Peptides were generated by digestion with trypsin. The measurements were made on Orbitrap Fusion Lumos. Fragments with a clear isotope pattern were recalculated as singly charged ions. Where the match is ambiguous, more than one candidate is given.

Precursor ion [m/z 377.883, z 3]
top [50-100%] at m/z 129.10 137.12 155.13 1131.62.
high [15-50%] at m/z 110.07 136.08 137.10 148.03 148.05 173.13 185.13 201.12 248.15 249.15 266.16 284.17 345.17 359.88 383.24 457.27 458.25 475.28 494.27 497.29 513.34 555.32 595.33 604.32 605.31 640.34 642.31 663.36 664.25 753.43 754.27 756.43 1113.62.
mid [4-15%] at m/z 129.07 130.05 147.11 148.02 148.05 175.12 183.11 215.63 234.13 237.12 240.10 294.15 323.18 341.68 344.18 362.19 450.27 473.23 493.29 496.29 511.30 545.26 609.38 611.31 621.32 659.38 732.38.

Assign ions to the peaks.
y1-H2O = 137.12 | y1 = 155.13 | b4-NH3 = 475.28 | y2-H2O = 266.16 | y4-NH3 = 494.27 | y2 = 284.17 | y3 = 383.24 | b5-NH3 = 604.32 | y5 = 640.34 | y6 = 753.43 | b3-NH3 = 362.19 | y4 = 511.30 | y4-H2O = 493.29 | b6-NH3 = 732.38

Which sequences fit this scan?
QNK[+8.0142]LEQVEK[+8.0142]
Assignment confidence: very high, 99%

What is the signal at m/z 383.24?
The m/z 383.24 peak is y3, meaning the last 3 residues (VEK), charge 1+.

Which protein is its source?
ATP synthase peripheral stalk subunit OSCP, mitochondrial (ATP5PO, P48047), residues 52 to 60.

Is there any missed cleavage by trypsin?
It has none.